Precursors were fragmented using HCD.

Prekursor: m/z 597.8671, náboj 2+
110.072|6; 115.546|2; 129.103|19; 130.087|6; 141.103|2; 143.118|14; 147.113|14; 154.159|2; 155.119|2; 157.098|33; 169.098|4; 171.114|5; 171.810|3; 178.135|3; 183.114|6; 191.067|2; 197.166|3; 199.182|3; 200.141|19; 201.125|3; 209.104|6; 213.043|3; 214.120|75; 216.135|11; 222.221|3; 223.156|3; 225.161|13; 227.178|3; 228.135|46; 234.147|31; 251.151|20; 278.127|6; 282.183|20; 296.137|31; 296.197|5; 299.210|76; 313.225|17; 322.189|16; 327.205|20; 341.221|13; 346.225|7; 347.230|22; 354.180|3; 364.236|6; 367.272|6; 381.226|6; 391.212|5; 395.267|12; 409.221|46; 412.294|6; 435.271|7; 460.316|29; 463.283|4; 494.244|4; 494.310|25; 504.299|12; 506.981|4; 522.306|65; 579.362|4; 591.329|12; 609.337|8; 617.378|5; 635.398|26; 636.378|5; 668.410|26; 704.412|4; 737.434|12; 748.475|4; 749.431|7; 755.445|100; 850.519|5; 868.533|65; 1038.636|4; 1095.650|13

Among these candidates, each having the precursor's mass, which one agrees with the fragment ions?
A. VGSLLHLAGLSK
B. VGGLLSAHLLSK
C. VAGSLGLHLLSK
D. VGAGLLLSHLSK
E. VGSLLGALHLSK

Candidate B. b and y ions that find a matching peak: 6 for A, 12 for B, 7 for C, 7 for D and 7 for E.

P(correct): 99%
Labelled peaks: 147.113 y1 +K | 234.147 y2 +S | 347.230 y3 +L | 460.316 y4 +L | 668.410 y6 +AH | 755.445 y7 +S | 868.533 y8 +L | 1038.636 y10 +GL | 1095.650 y11 +G | 157.098 b2 +VG | 214.120 b3 +G | 327.205 b4 +L | 130.087 y1-NH3 | 216.135 y2-H2O | 579.362 y5-H2O | 737.434 y7-H2O | 850.519 y8-H2O | 129.103 a2 | 299.210 a4 | 143.118 internal GL-CO | 171.114 internal GL | 183.114 internal LS-H2O | 199.182 internal LL-CO | 201.125 internal LS | 209.104 internal AH | 223.156 internal HL-CO | 227.178 internal LL | 228.135 internal GGL | 251.151 internal HL | 278.127 internal SAH-H2O | 296.137 internal SAH | 322.189 internal AHL | 341.221 internal GGLL | 364.236 internal HLL | 409.221 internal LSAH | 435.271 internal AHLL | 110.072 immonium H